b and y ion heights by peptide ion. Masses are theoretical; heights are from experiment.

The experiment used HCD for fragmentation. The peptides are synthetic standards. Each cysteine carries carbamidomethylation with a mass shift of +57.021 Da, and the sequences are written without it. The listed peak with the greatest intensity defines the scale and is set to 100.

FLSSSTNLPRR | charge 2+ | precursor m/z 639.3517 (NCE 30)
1) 175.119 [100] <y1>
2) 261.160 [70] <b2>
3) 509.275 [69] <y9(2+)>
4) 1017.544 [57] <y9>
5) 1103.584 [46] <b10>
6) 565.817 [40] <y10(2+)>
7) 428.273 [28] <y3>
8) 465.759 [18] <y8(2+)>
9) 930.512 [17] <y8>
10) 348.192 [16] <b3>
11) 843.480 [15] <y7>
12) 756.448 [11] <y6>
13) 541.357 [11] <y4>
14) 655.400 [10] <y5>
15) 422.243 [10] <y7(2+)>
16) 850.430 [6] <b8>
17) 378.727 [6] <y6(2+)>
18) 328.204 [3] <y5(2+)>

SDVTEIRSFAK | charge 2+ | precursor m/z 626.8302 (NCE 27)
1) 525.801 [100] <y9(2+)>
2) 951.526 [57] <y8>
3) 1106.548 [33] <b10>
4) 476.267 [27] <y8(2+)>
5) 721.436 [27] <y6>
6) 147.113 [26] <y1>
7) 850.478 [26] <y7>
8) 203.066 [19] <b2>
9) 608.352 [16] <y5>
10) 218.150 [16] <y2>
11) 302.135 [16] <b3>
12) 1035.510 [15] <b9>
13) 583.314 [13] <y10(2+)>
14) 1050.594 [11] <y9>
15) 403.182 [9] <b4>
16) 801.410 [6] <b7>
17) 532.225 [5] <b5>
18) 452.250 [5] <y4>
19) 888.442 [5] <b8>
20) 425.743 [3] <y7(2+)>
21) 365.218 [3] <y3>
22) 361.221 [2] <y6(2+)>
23) 553.777 [2] <b10(2+)>
24) 645.309 [1] <b6>
25) 1165.621 [1] <y10>

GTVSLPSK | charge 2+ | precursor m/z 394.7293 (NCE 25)
1) 531.314 [100] <y5>
2) 331.198 [80] <y3>
3) 630.382 [76] <y6>
4) 159.076 [30] <b2>
5) 444.282 [20] <y4>
6) 315.695 [15] <y6(2+)>
7) 234.145 [5] <y2>
8) 147.113 [5] <y1>
9) 345.177 [2] <b4>
10) 366.219 [2] <y7(2+)>
11) 258.145 [2] <b3>
12) 222.644 [1] <y4(2+)>
13) 458.261 [1] <b5>
14) 731.430 [1] <y7>